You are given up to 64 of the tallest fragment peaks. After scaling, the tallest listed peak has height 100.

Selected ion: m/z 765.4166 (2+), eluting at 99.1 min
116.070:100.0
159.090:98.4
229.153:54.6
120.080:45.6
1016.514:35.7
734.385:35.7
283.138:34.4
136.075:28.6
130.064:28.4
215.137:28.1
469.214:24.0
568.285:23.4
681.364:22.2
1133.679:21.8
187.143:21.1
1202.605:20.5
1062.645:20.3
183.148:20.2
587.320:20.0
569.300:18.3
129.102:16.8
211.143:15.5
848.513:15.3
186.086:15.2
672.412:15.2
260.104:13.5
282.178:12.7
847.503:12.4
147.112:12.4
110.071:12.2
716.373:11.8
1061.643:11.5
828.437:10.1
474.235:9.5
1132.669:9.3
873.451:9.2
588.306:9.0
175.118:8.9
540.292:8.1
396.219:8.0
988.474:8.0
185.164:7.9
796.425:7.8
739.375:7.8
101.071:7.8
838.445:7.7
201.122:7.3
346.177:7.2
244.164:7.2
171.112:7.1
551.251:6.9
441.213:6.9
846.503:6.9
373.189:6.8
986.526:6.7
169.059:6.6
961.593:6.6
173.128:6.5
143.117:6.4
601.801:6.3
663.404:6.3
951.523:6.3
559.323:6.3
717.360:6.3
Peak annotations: y1 +P at 116.070, y2 +L at 229.153, y7 at 796.425, b2 +TL at 215.137, b3 +M at 346.177, b4 +Q at 474.235, b5 +L at 587.320, b6 +F at 734.385, b9 +PGQ at 1016.514, b10 +W at 1202.605, y2-18 at 211.143, b6-18 at 716.373, b6-17 at 717.360, a2 at 187.143, a5 at 559.323, int. GQ at 186.086, int. MQ at 260.104, int. PGQ at 283.138, int. LMQ at 373.189, int. PGQW at 469.214, int. PGQWV at 568.285, int. PGQWVL at 681.364, immonium Q at 101.071, immonium F at 120.080, immonium W at 159.090
Candidate peptides:
* TLMQLFPGQWVLP	0.99
Mods: none | Formula: C74H112N16O17S | Calculated monoisotopic mass: 1528.8112 Da | Precursor mass error: +4.9 ppm | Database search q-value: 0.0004 | Precursor neutral mass: 1528.819 Da

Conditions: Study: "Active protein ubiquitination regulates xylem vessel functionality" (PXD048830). The sample was sourced from Arabidopsis thaliana. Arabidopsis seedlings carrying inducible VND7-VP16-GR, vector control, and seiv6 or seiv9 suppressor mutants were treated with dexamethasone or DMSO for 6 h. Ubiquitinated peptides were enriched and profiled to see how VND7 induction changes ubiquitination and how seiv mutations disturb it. Peptides were produced with trypsin as the protease. Tandem mass spectra were obtained on Q Exactive Plus by means of HCD fragmentation.